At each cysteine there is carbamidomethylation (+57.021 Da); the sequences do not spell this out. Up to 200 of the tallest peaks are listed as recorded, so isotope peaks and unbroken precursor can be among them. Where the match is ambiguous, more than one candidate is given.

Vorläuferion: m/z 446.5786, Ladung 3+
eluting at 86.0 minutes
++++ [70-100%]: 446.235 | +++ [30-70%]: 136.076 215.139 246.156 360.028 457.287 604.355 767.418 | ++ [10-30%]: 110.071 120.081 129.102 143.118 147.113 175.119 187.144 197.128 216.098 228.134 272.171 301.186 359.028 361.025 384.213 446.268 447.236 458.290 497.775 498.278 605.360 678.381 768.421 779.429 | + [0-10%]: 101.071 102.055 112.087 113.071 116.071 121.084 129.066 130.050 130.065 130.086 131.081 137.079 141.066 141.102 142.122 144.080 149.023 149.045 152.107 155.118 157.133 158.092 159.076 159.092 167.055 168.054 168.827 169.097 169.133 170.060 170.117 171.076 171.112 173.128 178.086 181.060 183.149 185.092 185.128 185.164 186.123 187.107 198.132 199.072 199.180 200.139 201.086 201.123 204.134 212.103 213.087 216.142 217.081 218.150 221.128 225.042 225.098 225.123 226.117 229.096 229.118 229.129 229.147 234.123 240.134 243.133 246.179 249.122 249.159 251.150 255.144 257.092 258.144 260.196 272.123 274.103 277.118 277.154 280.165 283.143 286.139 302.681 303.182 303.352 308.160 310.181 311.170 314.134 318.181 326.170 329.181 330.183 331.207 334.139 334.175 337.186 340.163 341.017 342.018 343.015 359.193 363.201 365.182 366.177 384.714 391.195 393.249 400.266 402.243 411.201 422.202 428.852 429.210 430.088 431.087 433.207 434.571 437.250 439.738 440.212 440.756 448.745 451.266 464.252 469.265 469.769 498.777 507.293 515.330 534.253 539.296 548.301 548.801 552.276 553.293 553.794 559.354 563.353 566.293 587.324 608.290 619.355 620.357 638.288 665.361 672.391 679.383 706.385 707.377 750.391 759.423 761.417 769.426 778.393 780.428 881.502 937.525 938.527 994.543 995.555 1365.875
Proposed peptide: ELTGGIYFGKPR, 99%
Modifications: none | Chemical formula: C62H96N16O17 | Calculated mass: 1336.7139 Da | Error: +0.0 ppm | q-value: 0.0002 | Observed mass: 1336.714 Da
Assigned peaks: 102.055 = a1; 112.087 = imm. R-NH3; 120.081 = imm. F; 121.084 = imm. F isotope; 131.081 = internal-TG-CO; 136.076 = imm. Y; 137.079 = imm. Y isotope; 141.066 = internal-TG-H2O; 143.118 = internal-GI-CO; 158.092 = y1-NH3; 159.076 = internal-TG; 171.112 = internal-GI; 175.119 = y1; 186.123 = internal-GK; 215.139 = a2; 216.098 = internal-TGG; 216.142 = a2 isotope; 225.123 = b2-H2O; 228.134 = internal-GGI; 229.147 = y4^2+; 243.133 = b2; 249.159 = internal-IY-CO; 255.144 = y2-NH3; 272.171 = y2; 277.154 = internal-IY; 302.681 = y5^2+; 303.182 = y5^2+ isotope; 326.170 = b3-H2O; 329.181 = internal-LTGG; 330.183 = internal-LTGG isotope; 334.175 = internal-GIY; 384.213 = y6^2+; 384.714 = y6^2+ isotope; 391.195 = internal-GGIY; 400.266 = y3; 440.212 = b5-H2O; 440.756 = y7^2+; 457.287 = y4; 458.290 = y4 isotope; 469.265 = y8^2+; 469.769 = y8^2+ isotope; 497.775 = y9^2+; 498.278 = y9^2+ isotope; 498.777 = y9^2+ 2nd isotope; 539.296 = y10-H2O^2+; 548.301 = y10^2+; 548.801 = y10^2+ isotope; 553.293 = b6-H2O; 587.324 = y5-NH3; 604.355 = y5; 605.360 = y5 isotope; 750.391 = y6-NH3; 767.418 = y6; 768.421 = y6 isotope; 769.426 = y6 2nd isotope; 937.525 = y8; 938.527 = y8 isotope; 994.543 = y9

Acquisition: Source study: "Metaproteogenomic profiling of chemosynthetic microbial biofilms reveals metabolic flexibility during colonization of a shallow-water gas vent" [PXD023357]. Metaproteogenomic study of filamentous chemosynthetic microbial biofilms at a shallow-water CO2/H2S gas vent, comparing a young biofilm (grown 4 days on glass slides) with an established filament community on rocks. One sample of each stage was analysed by label-free metaproteomics, with metagenomes used for protein identification. Conditions of this sample: organism: microbial mat metagenome (Epsilon- and Gammaproteobacteria); material: filamentous microbial biofilm; setting: shallow-water marine gas vent, about 3 m depth; extract: total protein, Laemmli buffer and urea, in-gel trypsin digest; method: label-free nanoLC-MS/MS, C18, Q Exactive HF, data-dependent acquisition. Enzyme used for proteolysis: trypsin.